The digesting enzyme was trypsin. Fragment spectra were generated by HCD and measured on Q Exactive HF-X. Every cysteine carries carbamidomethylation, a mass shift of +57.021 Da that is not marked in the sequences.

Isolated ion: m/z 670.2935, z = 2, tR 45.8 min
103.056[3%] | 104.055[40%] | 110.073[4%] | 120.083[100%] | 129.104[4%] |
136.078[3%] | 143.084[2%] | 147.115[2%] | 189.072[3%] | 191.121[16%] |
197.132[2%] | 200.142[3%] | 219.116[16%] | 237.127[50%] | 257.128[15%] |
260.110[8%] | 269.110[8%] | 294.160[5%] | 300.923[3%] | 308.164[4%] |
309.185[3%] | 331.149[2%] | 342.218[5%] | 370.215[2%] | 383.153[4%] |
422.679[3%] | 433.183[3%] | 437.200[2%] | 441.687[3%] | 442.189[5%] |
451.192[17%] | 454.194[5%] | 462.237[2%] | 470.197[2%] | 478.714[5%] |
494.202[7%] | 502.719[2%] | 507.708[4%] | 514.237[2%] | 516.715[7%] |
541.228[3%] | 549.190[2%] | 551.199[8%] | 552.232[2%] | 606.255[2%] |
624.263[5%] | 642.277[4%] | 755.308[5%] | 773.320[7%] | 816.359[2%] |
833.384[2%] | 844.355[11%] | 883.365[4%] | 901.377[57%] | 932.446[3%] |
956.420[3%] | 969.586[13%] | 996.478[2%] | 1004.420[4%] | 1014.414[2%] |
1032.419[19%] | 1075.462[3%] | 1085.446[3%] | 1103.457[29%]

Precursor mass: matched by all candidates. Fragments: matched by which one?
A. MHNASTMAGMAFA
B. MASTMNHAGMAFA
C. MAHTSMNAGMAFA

MHNASTMAGMAFA (A). In terms of matched b and y ions, the counts are 16 for A, 11 for B and 11 for C.

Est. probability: 0.99
Labelled peaks: F immonium 120.083, b9 901.377, y2 237.127, M immonium 104.055, b11 1103.457, b10 1032.419, b9 2+ 451.192, y2-H2O 219.116, b8 844.355, int. MAG 260.110, b2 269.110, b7 773.320, b10 2+ 516.715, b9-H2O 2+ 442.189, b4 454.194, b7-H2O 755.308, b6-H2O 624.263, y3 308.164, b9-H2O 883.365, a10 1004.420, b6 642.277, H immonium 110.073, b3 383.153, b10-H2O 2+ 507.708, int. GM 189.072, b5 541.228, b11-H2O 1085.446, b8 2+ 422.679, a11 1075.462, int. AGMA 331.149, b11 2+ 552.232, a8 816.359, b10-H2O 1014.414